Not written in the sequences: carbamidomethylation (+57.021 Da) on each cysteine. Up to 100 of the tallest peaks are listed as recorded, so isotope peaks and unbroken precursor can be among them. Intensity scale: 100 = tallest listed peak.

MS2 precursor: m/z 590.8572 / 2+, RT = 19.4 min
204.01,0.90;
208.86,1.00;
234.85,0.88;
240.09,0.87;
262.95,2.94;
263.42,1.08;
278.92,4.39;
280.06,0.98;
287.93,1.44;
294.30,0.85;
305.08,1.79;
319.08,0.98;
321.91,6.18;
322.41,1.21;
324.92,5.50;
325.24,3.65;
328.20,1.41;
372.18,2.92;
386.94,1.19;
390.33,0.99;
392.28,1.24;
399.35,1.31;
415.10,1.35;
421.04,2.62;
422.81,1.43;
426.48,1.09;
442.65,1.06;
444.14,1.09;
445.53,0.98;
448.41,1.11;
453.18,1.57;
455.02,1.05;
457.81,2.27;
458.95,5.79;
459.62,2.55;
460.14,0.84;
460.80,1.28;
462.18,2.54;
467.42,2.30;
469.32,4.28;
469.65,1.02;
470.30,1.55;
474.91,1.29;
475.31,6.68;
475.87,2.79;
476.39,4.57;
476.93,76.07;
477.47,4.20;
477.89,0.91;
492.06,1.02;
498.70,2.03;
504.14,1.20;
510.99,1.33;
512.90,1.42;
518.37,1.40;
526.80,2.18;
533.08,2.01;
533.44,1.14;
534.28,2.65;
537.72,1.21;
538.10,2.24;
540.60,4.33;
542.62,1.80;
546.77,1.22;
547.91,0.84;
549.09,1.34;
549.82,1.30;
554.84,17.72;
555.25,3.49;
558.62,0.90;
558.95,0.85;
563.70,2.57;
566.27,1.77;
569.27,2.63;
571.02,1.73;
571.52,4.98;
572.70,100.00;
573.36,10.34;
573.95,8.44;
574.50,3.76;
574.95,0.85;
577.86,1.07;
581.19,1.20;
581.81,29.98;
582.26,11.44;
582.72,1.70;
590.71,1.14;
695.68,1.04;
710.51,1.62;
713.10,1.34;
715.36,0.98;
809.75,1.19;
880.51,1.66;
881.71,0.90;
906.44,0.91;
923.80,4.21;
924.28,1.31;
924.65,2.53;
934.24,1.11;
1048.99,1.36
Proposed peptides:
- EKNVIKPAPGK, 90%
Molecular formula: C53H93N15O15
Theoretical neutral mass: 1179.6976 Da
Intensity explained: 8%
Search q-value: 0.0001
Neutral mass: 1179.700 Da
Stretches of unproven order: E1-K6, P7-K11
Explained peaks: y5 469.32, precursor-H2O^2 581.81

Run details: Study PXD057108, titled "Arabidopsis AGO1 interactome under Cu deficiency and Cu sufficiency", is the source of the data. Species: Arabidopsis thaliana. The sample: strain: Col-0; material: seedlings; time: 12 days growth; extract: Strep-Tactin affinity purification of TST-AGO1 complexes. Proteolysis: trypsin. MS instrument: Orbitrap Fusion | fragmentation: CID. Expect fragment mass errors of up to 0.5 m/z.